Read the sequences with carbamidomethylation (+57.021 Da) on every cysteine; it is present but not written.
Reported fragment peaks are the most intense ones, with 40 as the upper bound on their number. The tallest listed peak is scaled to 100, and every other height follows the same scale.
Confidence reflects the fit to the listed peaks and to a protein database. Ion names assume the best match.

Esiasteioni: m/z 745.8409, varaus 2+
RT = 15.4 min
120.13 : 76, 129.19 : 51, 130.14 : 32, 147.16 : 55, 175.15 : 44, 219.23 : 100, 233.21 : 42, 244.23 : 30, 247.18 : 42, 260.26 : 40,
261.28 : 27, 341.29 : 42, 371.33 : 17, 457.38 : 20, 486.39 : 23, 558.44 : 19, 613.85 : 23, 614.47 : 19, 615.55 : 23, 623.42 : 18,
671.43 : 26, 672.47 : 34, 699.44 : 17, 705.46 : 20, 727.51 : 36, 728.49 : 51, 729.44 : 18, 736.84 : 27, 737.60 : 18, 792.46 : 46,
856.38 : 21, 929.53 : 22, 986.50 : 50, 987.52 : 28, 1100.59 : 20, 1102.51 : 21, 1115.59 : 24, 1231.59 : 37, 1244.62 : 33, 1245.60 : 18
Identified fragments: 147.16 = y1 +K, 260.26 = y2 +I, 705.46 = y6, 792.46 = y7 +S, 929.53 = y8 +H, 986.50 = y9 +G, 1115.59 = y10 +E, 558.44 = y10 2+, 1244.62 = y11 +E, 672.47 = y12 2+ +V, 247.18 = b2 +FV, 699.44 = b6, 987.52 = b9 +SNS, 1102.51 = b10 +D, 1231.59 = b11 +E, 129.19 = y1-H2O, 371.33 = y3-H2O, 486.39 = y4-H2O, 613.85 = y11-H2O 2+, 219.23 = a2, 671.43 = a6, 736.84 = parent-H2O 2+, 1245.60 = y11 13C
Top candidate: FVEEGHSNSDEIK
Estimated probability: 0.99
Modifications: none
Theoretical neutral mass: 1489.6685 Da
Error: -0.8 ppm
Bonds covered: 11 of 12
Measured neutral mass: 1489.667 Da
Stretches of unproven order: N8-S9

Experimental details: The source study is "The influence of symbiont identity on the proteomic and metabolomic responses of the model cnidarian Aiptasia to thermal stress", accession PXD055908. The sample originates from Exaiptasia diaphana. Sample details: material: host tissue fraction (symbionts removed). Peptides were generated by digestion with trypsin. Acquisition: HCD on Orbitrap Fusion Lumos. Expect fragment mass errors of up to 0.5 m/z.